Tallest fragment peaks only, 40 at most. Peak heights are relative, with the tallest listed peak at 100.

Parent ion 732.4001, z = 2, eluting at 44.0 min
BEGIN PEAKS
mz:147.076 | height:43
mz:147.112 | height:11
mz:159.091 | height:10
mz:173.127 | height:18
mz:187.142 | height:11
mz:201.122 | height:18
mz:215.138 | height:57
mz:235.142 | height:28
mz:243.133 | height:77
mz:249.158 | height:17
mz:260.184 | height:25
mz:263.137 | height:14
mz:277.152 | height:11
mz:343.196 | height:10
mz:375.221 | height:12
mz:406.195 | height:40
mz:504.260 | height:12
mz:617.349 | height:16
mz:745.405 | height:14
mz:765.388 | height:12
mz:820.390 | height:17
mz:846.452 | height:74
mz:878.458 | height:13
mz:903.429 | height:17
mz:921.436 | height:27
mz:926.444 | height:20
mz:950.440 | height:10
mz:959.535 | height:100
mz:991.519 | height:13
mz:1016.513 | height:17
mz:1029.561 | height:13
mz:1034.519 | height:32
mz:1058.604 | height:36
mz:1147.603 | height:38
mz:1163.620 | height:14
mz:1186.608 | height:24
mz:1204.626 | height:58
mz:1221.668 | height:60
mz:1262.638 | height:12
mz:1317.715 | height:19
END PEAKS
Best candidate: LEYVLTQLEDLK
Match probability: 99%
Competing matches: none
Modified residues: none
Elemental formula: C67H110N14O22
Error: -4.3 ppm
From protein: Mediator of RNA polymerase II transcription subunit 11 (MED11, Q6ID77)
Location: 94-105
Taxon: Arabidopsis thaliana
Neutral mass: 1462.786 Da
Order not fixed by the main ion series: L1-E2, D10-L11
Fragment annotation:
BEGIN PEAKS
mz:147.076 | height:43 | ion:?
mz:147.112 | height:11 | ion:y(1)
mz:159.091 | height:10 | ion:?
mz:173.127 | height:18 | ion:?
mz:187.142 | height:11 | ion:?
mz:201.122 | height:18 | ion:?
mz:215.138 | height:57 | ion:a(2)
mz:235.142 | height:28 | ion:internal-YV-CO
mz:243.133 | height:77 | ion:b(2)
mz:249.158 | height:17 | ion:?
mz:260.184 | height:25 | ion:?
mz:263.137 | height:14 | ion:internal-YV
mz:277.152 | height:11 | ion:?
mz:343.196 | height:10 | ion:internal-LTQ
mz:375.221 | height:12 | ion:y(3)
mz:406.195 | height:40 | ion:b(3)
mz:504.260 | height:12 | ion:y(4)
mz:617.349 | height:16 | ion:y(5)
mz:745.405 | height:14 | ion:y(6)
mz:765.388 | height:12 | ion:?
mz:820.390 | height:17 | ion:?
mz:846.452 | height:74 | ion:y(7)
mz:878.458 | height:13 | ion:?
mz:903.429 | height:17 | ion:?
mz:921.436 | height:27 | ion:?
mz:926.444 | height:20 | ion:?
mz:950.440 | height:10 | ion:?
mz:959.535 | height:100 | ion:y(8)
mz:991.519 | height:13 | ion:?
mz:1016.513 | height:17 | ion:?
mz:1029.561 | height:13 | ion:?
mz:1034.519 | height:32 | ion:?
mz:1058.604 | height:36 | ion:y(9)
mz:1147.603 | height:38 | ion:?
mz:1163.620 | height:14 | ion:?
mz:1186.608 | height:24 | ion:?
mz:1204.626 | height:58 | ion:?
mz:1221.668 | height:60 | ion:y(10)
mz:1262.638 | height:12 | ion:?
mz:1317.715 | height:19 | ion:?
END PEAKS

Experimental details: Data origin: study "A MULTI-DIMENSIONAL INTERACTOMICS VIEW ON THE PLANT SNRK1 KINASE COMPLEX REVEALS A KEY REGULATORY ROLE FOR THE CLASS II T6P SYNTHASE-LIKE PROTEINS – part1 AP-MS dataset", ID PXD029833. Organism: Arabidopsis thaliana. GSrhino tag affinity purification on IgG magnetic beads from total protein extracts (some with DSP cross-linking or digitonin, or TAP), on-bead or in-solution Trypsin/Lys-C digestion, label-free LC-MS/MS on LTQ Orbitrap Velos or Q Exactive. Digestion protease: trypsin.